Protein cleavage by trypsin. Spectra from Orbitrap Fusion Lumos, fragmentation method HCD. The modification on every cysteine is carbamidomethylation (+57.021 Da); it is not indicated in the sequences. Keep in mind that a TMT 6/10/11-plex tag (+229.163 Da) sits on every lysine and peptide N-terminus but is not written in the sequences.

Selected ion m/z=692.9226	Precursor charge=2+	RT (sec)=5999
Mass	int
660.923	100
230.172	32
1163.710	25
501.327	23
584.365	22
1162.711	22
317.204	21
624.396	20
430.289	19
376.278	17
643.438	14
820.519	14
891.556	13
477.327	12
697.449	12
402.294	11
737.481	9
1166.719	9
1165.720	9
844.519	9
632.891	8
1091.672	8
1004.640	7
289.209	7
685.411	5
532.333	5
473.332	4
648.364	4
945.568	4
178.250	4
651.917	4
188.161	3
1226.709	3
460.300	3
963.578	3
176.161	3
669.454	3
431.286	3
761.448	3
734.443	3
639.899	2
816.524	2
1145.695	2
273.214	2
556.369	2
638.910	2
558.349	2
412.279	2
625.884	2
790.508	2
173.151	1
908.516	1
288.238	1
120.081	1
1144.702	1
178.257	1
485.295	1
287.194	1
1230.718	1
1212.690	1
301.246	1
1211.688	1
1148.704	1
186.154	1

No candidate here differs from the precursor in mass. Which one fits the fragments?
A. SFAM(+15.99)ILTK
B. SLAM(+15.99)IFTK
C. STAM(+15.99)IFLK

Candidate B.

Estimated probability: 99%
Labelled peaks: 120.081 [imm F], 230.172 [whole tag], 289.209 [a1], 317.204 [b1], 376.278 [y1], 402.294 [a2], 412.279 [b2-H2O], 430.289 [b2], 460.300 [y2-NH3], 473.332 [a3], 477.327 [y2], 501.327 [b3], 584.365 [b4-CH4SO], 624.396 [y3], 648.364 [b4], 660.923 [prec-CH4SO++], 697.449 [b5-CH4SO], 737.481 [y4], 761.448 [b5], 820.519 [y5-CH4SO], 844.519 [b6-CH4SO], 891.556 [y6-CH4SO], 908.516 [b6], 945.568 [b7-CH4SO], 1004.640 [y7-CH4SO]